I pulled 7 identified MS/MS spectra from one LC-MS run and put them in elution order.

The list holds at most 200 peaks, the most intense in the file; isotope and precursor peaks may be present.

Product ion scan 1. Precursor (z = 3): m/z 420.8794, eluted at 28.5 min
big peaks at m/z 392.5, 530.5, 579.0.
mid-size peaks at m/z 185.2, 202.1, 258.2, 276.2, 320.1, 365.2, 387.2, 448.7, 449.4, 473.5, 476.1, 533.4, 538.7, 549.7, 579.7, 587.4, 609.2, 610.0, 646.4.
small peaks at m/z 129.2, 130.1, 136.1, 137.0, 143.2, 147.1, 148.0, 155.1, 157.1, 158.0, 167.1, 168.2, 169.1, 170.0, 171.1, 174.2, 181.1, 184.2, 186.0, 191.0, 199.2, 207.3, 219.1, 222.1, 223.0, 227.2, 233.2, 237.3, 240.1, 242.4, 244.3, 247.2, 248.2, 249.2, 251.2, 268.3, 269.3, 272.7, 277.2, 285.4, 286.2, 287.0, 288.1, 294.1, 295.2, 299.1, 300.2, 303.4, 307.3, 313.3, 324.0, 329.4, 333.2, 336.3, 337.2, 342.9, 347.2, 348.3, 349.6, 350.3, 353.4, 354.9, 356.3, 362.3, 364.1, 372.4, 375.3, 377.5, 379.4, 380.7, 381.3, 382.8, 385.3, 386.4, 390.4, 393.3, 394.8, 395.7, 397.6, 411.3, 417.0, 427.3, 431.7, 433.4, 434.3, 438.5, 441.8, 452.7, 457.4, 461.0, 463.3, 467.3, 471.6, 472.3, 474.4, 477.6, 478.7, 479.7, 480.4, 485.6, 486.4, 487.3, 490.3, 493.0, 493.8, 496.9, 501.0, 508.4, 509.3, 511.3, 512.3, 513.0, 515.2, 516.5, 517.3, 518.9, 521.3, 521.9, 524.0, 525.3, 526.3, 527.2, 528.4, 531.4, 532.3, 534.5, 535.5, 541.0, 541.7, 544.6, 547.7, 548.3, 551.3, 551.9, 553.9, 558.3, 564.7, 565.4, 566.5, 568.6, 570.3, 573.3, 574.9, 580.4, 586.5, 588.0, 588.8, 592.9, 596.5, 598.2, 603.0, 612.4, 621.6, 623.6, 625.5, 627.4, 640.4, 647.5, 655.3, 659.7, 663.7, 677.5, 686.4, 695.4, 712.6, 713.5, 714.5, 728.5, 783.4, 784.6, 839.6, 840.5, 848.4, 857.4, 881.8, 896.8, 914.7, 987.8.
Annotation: 129.2 = y(1)-H2O, 136.1 = Y immonium, 147.1 = y(1), 185.2 = b(2)-NH3, 202.1 = b(2), 276.2 = y(2), 365.2 = b(3), 387.2 = y(3)-H2O, 392.5 = y(6)++, 448.7 = y(7)++, 530.5 = y(8)++, 533.4 = y(4), 534.5 = y(4) 13C, 587.4 = y(9)++, 646.4 = y(5), 647.5 = y(5) 13C
Candidate peptides:
#1 SNYLHLQEEK	99%
Mods: none
Intensity explained: 40%
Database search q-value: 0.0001

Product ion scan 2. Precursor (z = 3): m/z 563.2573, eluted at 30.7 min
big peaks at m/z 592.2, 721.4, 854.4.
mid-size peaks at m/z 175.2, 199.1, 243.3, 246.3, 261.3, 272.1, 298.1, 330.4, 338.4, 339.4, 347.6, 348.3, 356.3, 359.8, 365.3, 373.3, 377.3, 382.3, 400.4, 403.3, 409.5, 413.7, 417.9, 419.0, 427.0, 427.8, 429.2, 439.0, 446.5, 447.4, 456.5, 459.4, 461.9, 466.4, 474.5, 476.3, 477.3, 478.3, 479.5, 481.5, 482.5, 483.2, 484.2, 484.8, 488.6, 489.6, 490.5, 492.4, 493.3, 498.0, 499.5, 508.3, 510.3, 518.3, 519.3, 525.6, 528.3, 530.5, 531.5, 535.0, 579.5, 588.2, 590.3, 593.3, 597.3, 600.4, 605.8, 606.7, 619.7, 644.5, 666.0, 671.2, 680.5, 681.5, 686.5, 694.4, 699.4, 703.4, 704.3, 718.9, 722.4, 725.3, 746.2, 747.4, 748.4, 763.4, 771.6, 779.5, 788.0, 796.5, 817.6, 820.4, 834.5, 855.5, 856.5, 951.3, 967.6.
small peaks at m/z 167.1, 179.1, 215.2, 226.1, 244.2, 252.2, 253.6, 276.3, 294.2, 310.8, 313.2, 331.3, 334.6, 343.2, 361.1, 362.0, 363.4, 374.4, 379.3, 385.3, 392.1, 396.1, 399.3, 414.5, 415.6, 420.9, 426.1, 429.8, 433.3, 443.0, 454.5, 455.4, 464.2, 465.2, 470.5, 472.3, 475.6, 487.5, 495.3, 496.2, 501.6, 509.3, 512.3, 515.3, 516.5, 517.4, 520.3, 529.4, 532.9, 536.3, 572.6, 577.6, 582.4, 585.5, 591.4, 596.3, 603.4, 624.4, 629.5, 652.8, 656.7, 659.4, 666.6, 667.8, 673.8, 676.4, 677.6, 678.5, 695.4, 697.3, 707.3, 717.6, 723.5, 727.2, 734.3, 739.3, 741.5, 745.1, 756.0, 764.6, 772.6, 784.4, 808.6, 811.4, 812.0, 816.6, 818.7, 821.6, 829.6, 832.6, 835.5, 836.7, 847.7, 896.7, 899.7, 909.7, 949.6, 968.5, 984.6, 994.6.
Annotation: 252.2 = b(2), 417.9 = y(7)++, 427.8 = b(7)++, 477.3 = y(4), 478.3 = b(4), 484.2 = b(8)++, 498.0 = y(8)++, 592.2 = y(5), 593.3 = y(5) 13C, 605.8 = y(10)++, 671.2 = b(11)++, 694.4 = b(6), 695.4 = b(6) 13C, 721.4 = y(6), 722.4 = y(6) 13C, 834.5 = y(7), 835.5 = y(7) 13C, 854.4 = b(7), 855.5 = b(7) 13C, 967.6 = b(8), 968.5 = b(8) 13C
Candidate peptides:
#1 NHIISEC(+57.02)LEDESNK	99%
Mods: carbamidomethylation on C7
Intensity explained: 29%
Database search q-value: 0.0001

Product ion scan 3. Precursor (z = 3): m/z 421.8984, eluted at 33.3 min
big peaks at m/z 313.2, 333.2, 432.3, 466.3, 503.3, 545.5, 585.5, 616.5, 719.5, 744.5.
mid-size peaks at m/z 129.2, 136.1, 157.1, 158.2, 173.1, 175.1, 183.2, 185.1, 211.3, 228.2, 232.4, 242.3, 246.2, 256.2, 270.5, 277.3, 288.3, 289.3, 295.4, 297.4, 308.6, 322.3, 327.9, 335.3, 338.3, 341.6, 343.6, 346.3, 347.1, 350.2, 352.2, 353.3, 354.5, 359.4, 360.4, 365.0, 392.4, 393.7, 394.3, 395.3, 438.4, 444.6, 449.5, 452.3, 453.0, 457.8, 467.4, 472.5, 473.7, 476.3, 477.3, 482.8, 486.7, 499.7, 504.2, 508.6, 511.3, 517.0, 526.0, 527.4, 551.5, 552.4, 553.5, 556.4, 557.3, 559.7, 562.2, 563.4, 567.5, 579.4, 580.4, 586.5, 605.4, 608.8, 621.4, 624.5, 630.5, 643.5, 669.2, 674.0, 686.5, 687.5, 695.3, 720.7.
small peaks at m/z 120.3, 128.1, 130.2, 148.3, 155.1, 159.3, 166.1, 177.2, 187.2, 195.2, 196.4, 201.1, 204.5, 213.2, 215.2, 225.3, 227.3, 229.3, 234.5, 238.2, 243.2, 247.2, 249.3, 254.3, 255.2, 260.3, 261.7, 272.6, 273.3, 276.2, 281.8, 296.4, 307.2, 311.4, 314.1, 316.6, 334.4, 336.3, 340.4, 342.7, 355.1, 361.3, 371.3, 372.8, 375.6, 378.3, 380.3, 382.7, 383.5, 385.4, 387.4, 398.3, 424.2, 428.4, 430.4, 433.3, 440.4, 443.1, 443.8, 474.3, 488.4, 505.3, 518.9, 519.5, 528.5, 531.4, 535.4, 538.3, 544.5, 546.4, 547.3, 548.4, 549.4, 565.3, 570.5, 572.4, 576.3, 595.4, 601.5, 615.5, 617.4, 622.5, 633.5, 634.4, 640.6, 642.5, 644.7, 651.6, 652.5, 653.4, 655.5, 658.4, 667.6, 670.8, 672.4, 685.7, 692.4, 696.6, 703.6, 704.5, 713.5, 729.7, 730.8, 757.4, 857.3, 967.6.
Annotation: 136.1 = Y immonium, 157.1 = y(1)-H2O, 173.1 = b(2), 175.1 = y(1), 232.4 = y(2), 333.2 = y(3), 360.4 = b(6)++, 432.3 = y(4), 433.3 = y(4) 13C, 466.3 = b(8)++, 517.0 = b(9)++, 545.5 = y(5) or b(10)++, 556.4 = b(5), 719.5 = b(6)
Candidate peptides:
#1 GDRNLYIVTGR	99%
Mods: none
Intensity explained: 23%
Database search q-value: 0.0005

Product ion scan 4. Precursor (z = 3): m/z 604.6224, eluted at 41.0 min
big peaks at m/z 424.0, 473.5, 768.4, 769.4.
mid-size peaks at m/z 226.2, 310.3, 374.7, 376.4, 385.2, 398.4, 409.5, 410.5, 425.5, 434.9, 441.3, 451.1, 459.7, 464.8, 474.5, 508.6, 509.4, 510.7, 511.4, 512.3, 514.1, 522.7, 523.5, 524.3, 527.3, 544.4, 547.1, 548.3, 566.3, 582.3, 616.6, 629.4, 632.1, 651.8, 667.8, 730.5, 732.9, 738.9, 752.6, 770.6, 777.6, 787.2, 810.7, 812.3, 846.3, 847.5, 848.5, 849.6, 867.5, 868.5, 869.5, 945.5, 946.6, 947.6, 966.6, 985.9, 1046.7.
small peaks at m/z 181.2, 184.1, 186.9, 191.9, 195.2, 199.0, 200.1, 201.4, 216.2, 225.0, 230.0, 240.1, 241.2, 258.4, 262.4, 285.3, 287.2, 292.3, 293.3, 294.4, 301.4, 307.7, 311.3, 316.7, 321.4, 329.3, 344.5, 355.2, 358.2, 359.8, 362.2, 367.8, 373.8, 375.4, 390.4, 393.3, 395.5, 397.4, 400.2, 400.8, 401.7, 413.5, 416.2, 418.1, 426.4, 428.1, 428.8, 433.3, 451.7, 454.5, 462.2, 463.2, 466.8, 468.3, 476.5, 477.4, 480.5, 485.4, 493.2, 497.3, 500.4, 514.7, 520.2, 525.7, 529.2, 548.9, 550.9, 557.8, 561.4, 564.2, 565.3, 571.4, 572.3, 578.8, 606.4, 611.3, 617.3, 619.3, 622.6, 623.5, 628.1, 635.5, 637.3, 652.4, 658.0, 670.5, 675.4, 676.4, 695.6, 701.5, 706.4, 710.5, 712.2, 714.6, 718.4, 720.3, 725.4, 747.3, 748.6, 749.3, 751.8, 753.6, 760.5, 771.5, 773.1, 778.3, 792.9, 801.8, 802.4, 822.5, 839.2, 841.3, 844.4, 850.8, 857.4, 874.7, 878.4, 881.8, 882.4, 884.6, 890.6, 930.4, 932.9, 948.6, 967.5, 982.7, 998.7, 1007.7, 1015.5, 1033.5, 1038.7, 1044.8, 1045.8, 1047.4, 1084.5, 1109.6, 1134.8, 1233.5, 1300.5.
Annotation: 310.3 = y(2), 424.0 = b(7)++, 473.5 = b(8)++, 511.4 = y(4), 514.1 = b(9)-H2O++, 522.7 = b(9)++, 582.3 = y(5), 617.3 = b(5), 651.8 = b(11)++, 718.4 = b(6), 768.4 = y(6), 846.3 = b(7), 867.5 = y(7), 945.5 = b(8), 966.6 = y(8), 967.5 = y(8) 13C
Candidate peptides:
#1 VC(+57.02)GHYTQVVWANSYK	99%
Mods: carbamidomethylation on C2
Intensity explained: 29%
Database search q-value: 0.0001

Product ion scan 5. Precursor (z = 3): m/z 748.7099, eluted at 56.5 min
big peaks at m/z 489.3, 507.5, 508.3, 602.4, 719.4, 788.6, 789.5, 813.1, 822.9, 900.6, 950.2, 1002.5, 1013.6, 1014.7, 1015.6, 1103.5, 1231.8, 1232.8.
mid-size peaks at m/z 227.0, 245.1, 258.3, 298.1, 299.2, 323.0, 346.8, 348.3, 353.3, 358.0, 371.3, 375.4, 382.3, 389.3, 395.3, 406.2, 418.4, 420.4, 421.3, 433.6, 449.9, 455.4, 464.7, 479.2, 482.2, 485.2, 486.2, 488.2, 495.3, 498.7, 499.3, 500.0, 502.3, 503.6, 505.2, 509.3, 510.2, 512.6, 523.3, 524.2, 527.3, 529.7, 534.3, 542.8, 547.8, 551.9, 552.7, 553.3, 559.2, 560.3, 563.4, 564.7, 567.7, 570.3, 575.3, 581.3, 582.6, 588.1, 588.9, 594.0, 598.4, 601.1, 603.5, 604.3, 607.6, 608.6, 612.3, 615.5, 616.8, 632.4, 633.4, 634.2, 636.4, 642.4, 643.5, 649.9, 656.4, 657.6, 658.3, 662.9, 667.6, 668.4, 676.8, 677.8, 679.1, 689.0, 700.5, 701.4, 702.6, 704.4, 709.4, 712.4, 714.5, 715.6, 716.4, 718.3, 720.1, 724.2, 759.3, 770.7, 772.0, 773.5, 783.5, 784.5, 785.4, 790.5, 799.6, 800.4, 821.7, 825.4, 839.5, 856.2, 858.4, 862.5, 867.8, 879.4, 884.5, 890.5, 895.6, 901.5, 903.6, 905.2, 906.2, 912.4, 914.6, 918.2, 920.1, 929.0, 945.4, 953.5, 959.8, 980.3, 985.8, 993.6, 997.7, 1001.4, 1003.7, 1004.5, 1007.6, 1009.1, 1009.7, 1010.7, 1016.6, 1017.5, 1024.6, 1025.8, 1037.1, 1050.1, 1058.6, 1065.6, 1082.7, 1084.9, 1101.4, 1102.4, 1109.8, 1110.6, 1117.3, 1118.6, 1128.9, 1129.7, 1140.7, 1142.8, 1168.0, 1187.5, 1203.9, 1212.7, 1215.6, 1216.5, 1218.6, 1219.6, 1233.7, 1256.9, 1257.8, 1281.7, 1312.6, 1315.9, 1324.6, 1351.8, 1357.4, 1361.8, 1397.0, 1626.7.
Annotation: 418.4 = y(4), 489.3 = y(5), 507.5 = y(10)++, 551.9 = b(9)++, 602.4 = y(6), 603.5 = y(6) 13C, 679.1 = y(13)++, 773.5 = b(6), 788.6 = y(8), 813.1 = b(14)-H2O++, 858.4 = y(16)++, 980.3 = y(18)++, 1001.4 = b(8), 1013.6 = y(10), 1102.4 = b(9)
Candidate peptides:
#1 VWSRDEDITEPQSVLAAAEK	99%
Mods: none
Intensity explained: 17%
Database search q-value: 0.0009

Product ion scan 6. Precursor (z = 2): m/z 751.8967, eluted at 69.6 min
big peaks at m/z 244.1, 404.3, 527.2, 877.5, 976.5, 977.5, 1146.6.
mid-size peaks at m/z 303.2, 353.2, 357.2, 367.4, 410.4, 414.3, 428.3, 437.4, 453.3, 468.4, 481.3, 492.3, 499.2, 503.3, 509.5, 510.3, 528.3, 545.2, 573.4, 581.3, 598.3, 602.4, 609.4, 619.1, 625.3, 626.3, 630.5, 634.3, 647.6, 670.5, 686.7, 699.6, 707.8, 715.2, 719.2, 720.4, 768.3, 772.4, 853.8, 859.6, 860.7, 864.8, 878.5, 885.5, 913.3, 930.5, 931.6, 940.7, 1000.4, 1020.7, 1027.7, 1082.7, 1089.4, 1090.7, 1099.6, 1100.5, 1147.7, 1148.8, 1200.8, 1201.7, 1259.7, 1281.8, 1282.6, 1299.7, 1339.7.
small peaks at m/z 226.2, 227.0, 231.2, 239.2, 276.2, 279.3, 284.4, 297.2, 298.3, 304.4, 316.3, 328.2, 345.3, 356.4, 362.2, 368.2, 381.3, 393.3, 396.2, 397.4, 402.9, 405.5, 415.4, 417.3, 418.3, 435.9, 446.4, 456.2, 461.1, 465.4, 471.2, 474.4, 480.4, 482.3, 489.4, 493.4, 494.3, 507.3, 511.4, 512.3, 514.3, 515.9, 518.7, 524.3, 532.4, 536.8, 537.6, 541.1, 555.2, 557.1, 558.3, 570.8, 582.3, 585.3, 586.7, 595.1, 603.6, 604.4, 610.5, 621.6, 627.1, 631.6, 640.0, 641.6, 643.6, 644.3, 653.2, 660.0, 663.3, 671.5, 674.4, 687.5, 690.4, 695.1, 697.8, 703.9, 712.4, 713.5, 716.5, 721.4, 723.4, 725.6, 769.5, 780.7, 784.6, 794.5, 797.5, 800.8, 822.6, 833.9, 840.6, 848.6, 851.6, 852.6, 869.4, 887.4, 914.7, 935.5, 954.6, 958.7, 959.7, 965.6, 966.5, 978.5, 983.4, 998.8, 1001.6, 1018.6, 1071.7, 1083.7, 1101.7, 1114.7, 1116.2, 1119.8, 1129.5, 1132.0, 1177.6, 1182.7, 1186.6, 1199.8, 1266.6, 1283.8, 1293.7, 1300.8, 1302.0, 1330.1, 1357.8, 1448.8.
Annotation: 226.2 = b(2)-H2O, 227.0 = b(2)-NH3, 244.1 = b(2), 303.2 = y(3), 357.2 = b(3), 396.2 = b(4)-H2O, 404.3 = y(4), 405.5 = y(4) 13C, 414.3 = b(4), 415.4 = b(4) 13C, 499.2 = a(5), 503.3 = y(5), 510.3 = b(5)-NH3, 511.4 = b(5)-NH3 13C, 527.2 = b(5), 528.3 = b(5) 13C, 598.3 = a(6), 609.4 = b(6)-NH3, 610.5 = b(6)-NH3 13C, 626.3 = b(6), 627.1 = b(6) 13C, 630.5 = y(12)++, 634.3 = y(6), 869.4 = b(8), 877.5 = y(8), 878.5 = y(8) 13C, 976.5 = y(9), 977.5 = y(9) 13C, 1000.4 = b(9), 1001.6 = b(9) 13C, 1099.6 = b(10), 1100.5 = b(10) 13C, 1146.6 = y(11), 1147.7 = y(11) 13C, 1259.7 = y(12), 1299.7 = b(12), 1300.8 = b(12) 13C, 1339.7 = b(13)-NH3
Candidate peptides:
#1 DQIGLVENMVTVGK	99%
Mods: none
Intensity explained: 50%
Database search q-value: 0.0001

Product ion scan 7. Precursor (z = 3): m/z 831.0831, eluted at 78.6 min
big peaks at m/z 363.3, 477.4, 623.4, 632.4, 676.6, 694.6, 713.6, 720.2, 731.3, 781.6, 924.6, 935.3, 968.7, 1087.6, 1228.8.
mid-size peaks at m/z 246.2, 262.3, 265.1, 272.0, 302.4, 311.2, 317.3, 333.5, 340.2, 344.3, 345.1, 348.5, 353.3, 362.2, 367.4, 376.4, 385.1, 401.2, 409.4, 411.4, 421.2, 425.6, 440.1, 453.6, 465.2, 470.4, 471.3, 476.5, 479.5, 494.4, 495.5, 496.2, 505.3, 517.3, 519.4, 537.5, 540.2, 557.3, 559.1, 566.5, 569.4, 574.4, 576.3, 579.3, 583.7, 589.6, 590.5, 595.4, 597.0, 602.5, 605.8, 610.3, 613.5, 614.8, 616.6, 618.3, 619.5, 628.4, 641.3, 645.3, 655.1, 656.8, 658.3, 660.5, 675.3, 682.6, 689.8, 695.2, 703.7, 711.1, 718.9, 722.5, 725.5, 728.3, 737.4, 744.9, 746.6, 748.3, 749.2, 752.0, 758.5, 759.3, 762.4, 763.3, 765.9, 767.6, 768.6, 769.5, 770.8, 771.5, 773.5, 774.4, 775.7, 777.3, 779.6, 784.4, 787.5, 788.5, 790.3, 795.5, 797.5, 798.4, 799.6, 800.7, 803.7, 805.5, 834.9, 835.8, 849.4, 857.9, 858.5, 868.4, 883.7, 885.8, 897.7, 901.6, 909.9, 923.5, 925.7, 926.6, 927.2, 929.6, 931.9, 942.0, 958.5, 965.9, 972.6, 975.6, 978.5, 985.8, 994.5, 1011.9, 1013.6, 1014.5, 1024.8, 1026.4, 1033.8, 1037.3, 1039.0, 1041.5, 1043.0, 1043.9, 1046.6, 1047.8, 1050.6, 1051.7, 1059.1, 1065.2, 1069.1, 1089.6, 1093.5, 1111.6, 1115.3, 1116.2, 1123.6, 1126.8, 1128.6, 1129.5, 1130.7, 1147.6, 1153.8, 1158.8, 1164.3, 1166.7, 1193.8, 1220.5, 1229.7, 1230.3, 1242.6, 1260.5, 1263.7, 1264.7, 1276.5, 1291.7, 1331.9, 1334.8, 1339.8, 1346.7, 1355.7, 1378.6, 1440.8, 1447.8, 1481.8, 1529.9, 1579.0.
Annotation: 262.3 = y(2), 333.5 = b(6)++, 363.3 = y(3), 476.5 = y(4), 623.4 = y(5), 632.4 = y(11)++, 694.6 = y(6), 805.5 = y(7)-H2O, 924.6 = y(8), 925.7 = y(8) 13C, 935.3 = b(17)++, 994.5 = b(9), 1065.2 = b(19)++, 1087.6 = y(19)++, 1166.7 = y(10), 1263.7 = y(11), 1264.7 = y(11) 13C, 1334.8 = y(12)
Candidate peptides:
#1 STEPHLLDTYAPEITEAFITSR	99%
Mods: none
Intensity explained: 16%
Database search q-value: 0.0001

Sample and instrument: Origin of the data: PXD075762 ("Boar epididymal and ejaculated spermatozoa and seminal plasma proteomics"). Sample from Sus scrofa domesticus. The study characterises the proteomes of boar epididymal spermatozoa, ejaculated spermatozoa and seminal plasma to identify seminal plasma proteins bound to ejaculated sperm. Pooled samples from several boars were separated by SDS-PAGE into 20 gel bands each, and each band was analysed by nanoLC-MS/MS, in technical triplicate for the sperm samples. Enzymatic digestion was performed using trypsin. Fragmentation was carried out by CID, with LTQ Orbitrap Velos as the instrument. Low-resolution MS/MS; allow 0.5 m/z on fragment masses.